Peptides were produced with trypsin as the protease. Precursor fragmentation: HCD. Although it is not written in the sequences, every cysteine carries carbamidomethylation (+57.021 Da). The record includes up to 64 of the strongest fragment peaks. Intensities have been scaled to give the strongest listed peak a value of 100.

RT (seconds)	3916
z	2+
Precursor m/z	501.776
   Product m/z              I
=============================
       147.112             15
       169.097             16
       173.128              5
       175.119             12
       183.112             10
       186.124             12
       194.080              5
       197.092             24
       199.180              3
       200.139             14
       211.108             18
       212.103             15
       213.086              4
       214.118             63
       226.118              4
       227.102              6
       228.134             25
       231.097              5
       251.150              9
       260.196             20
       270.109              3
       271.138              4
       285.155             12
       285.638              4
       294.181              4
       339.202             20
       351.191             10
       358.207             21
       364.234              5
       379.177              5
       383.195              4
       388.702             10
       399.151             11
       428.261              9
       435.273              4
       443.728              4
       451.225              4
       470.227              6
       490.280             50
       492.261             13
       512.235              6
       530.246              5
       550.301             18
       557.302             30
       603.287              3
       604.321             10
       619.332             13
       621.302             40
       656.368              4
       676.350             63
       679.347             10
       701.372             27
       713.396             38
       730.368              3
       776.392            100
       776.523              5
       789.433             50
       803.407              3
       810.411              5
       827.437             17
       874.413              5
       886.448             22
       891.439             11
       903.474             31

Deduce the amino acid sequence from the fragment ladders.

Given a precursor m/z of 501.776 and a charge of 2+, the neutral mass equals 1001.537 Da.

Stepping through the y ions from the C-terminus, beginning from water plus a proton (19.018):
y1 147.112: +128.094 = K
y2 260.196: +113.084 = L/I
y4 490.280: +230.084 = maybe E + T; order not shown
y5 619.332: +129.052 = E
y6 676.350: +57.018 = G
y7 789.433: +113.083 = L/I
y8 903.474: +114.041 = N
Gap between the last y ion and the whole peptide (MH+): 99.07 = V

Partial sequence: VNLGE<gap 230.084>LK. Mass does not tell L from I, so L stands for either.

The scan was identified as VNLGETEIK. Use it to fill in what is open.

230.084 = TE (calculated 230.090)
Calculated mass 1001.539 Da; observed 1001.537 Da.

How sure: confident
Assignments:
y1 147.112
a2 186.124
b2-17 197.092
b2 214.118
y2 260.196
int. NLG 285.155
y8-17(2+) 443.728
y4 490.280
y5 619.332
y6 676.350
y7 789.433
y8-17 886.448
y8 903.474